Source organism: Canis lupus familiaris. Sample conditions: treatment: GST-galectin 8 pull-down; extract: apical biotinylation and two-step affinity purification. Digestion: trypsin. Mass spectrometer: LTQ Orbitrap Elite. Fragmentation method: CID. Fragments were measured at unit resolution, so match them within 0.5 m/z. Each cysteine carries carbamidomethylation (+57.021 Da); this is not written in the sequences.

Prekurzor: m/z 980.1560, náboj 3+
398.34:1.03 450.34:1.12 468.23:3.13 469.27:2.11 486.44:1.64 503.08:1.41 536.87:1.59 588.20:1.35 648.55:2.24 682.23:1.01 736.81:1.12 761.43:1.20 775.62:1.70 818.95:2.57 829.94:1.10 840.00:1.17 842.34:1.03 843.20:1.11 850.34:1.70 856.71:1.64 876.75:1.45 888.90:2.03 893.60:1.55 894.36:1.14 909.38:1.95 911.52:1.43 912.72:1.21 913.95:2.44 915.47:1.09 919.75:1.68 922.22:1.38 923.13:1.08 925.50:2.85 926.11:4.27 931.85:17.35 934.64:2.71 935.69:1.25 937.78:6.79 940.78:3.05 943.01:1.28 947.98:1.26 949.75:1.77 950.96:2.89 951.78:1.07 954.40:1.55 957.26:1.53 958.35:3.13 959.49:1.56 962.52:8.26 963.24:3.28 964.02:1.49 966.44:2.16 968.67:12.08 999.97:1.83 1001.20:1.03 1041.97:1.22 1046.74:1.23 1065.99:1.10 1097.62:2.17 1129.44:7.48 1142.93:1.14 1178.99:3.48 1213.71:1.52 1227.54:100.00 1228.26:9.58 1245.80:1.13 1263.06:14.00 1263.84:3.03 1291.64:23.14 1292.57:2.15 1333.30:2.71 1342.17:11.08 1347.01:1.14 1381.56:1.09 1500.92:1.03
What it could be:
* GAQTGAPVEEVVAAASGAAGGDDGGASARPLTK - 90%
Monoisotopic mass: 2937.4428 Da; Mass error: +1.1 ppm; Share of listed intensity explained: 55%; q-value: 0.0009; Source protein: Anion exchange protein (SLC4A2, A0A8C0QLX8); Position in protein: 188-220; Protein's organism: Canis lupus; Precursor neutral mass: 2937.446 Da
Peak assignments: b6-H2O (468.23); y31-H2O³⁺ or y31-NH3³⁺ (931.85); y31³⁺ (937.78); y22²⁺ (950.96); y25²⁺ (1129.44); y26²⁺ (1178.99); y27²⁺ (1227.54); y28²⁺ (1263.06); y29²⁺ (1291.64)